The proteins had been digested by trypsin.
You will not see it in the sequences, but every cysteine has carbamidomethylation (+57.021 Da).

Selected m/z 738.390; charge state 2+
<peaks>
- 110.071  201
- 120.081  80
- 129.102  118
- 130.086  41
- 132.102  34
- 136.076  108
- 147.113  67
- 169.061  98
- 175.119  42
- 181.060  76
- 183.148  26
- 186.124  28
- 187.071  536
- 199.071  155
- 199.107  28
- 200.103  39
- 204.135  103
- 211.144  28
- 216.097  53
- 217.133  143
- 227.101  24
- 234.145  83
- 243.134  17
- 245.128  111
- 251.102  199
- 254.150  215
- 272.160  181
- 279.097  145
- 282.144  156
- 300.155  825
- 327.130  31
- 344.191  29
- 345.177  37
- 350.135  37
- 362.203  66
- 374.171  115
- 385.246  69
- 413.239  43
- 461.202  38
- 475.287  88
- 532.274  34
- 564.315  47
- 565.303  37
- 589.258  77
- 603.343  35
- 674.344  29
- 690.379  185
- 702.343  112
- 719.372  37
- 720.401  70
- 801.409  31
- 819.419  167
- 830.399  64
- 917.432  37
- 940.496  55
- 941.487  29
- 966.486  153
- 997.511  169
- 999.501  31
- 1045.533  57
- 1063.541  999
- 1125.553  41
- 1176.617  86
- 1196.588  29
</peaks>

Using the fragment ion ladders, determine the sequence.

The precursor at m/z 738.390 with charge 2+ has a neutral mass of 1474.765 Da.

y ions in order from the C-terminus, measured from water plus a proton (19.018):
y1 147.113: +128.095 = K
y2 234.145: +87.032 = S
y3 362.203: +128.058 = Q
y4 475.287: +113.084 = L/I
y5 603.343: +128.056 = Q
y6 690.379: +87.036 = S
y7 819.419: +129.040 = E
y8 966.486: +147.067 = F
y9 1063.541: +97.055 = P
y10 1176.617: +113.076 = L/I
MH+ - last y ion: 299.16 = perhaps L/I + W (order unknown)

b ions: N-terminus first, starting mass one proton (1.007):
b ion 187.071: +186.064 = perhaps W, or A + D, or E + G (order unknown)
b ion 300.155: +113.084 = L/I
b ion 413.239: +113.084 = L/I

Reading, N- to C-terminus: <gap 186.064>LLPFESQLQSK (unresolved stretches are given as masses). Leu and Ile weigh the same, so both are written L.

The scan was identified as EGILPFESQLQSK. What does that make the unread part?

186.064 Da is EG, whose residues add up to 186.064.
Whole peptide: calculated 1474.767 Da, measured 1474.765.

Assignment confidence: 0.99
Peak labels:
147.113: y1+
234.145: y2+
362.203: y3+
475.287: y4+
603.343: y5+
690.379: y6+
819.419: y7+
966.486: y8+
1063.541: y9+
532.274: y9++
1176.617: y10+
187.071: b2+
300.155: b3+
413.239: b4+
129.102: y1-H2O+
130.086: y1-NH3+
344.191: y3-H2O+
345.177: y3-NH3+
801.409: y7-H2O+
1045.533: y9-H2O+
169.061: b2-H2O+
282.144: b3-H2O+
272.160: a3+
385.246: a4+
183.148: LP-CO internal
211.144: LP internal
216.097: SQ internal
217.133: PF-CO internal
245.128: PF internal
374.171: PFE internal
461.202: PFES internal
589.258: PFESQ internal
702.343: PFESQL internal
120.081: immonium F